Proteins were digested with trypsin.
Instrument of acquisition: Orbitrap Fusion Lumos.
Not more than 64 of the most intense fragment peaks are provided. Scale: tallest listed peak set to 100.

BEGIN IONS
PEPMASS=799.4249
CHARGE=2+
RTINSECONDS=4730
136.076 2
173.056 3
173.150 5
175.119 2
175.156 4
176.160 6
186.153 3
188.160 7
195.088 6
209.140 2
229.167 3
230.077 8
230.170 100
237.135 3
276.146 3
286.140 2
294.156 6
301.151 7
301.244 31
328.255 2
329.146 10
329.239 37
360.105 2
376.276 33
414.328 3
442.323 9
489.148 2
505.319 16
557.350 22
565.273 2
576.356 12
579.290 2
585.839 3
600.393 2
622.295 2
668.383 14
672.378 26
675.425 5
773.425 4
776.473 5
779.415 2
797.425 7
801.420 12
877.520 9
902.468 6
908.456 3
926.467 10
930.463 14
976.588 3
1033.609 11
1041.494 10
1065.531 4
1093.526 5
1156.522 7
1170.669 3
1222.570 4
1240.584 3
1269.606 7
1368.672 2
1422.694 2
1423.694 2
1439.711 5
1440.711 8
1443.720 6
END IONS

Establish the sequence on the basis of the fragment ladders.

Precursor (2+) at m/z 799.4249: neutral mass 1596.835 Da.

Here is the y series, read from the C-terminus and starting from water plus a proton (19.018):
y1 376.276: +357.258 = K(+229.16)
y2 505.319: +129.043 = E
y3 668.383: +163.064 = Y
y4 797.425: +129.042 = E
y5 926.467: +129.042 = E
y6 1041.494: +115.027 = D
y7 1156.522: +115.028 = D
y8 1269.606: +113.084 = L/I
Going from the last y ion to the whole peptide (MH+): 328.24 = V with the terminal +229.16

Take a proton (1.007) as the start and read the b series from the N-terminus:
b1 329.239: +328.232 = V with the terminal +229.16
b2 442.323: +113.084 = L/I
b3 557.350: +115.027 = D
b4 672.378: +115.028 = D
b5 801.420: +129.042 = E
b6 930.463: +129.043 = E
b7 1093.526: +163.063 = Y
b8 1222.570: +129.044 = E
Taking water and the last b ion from MH+ leaves 357.26 = K(+229.16)

It matches [+229.1629]-VIDDEEYEK[+229.1629], which is 1596.829 Da by calculation. Note that the steps do not separate L from I.

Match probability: 99%
Matched peaks:
m/z 136.08: immonium Y
m/z 230.17: intact tag
m/z 301.24: a1
m/z 329.24: b1
m/z 360.11: int DDE
m/z 376.28: y1
m/z 414.33: a2
m/z 442.32: b2
m/z 489.15: int DDEE
m/z 505.32: y2
m/z 557.35: b3
m/z 668.38: y3
m/z 672.38: b4
m/z 773.43: a5
m/z 779.42: y4-H2O
m/z 797.43: y4
m/z 801.42: b5
m/z 902.47: a6
m/z 908.46: y5-H2O
m/z 926.47: y5
m/z 930.46: b6
m/z 1041.49: y6
m/z 1065.53: a7
m/z 1093.53: b7
m/z 1156.52: y7
m/z 1222.57: b8
m/z 1269.61: y8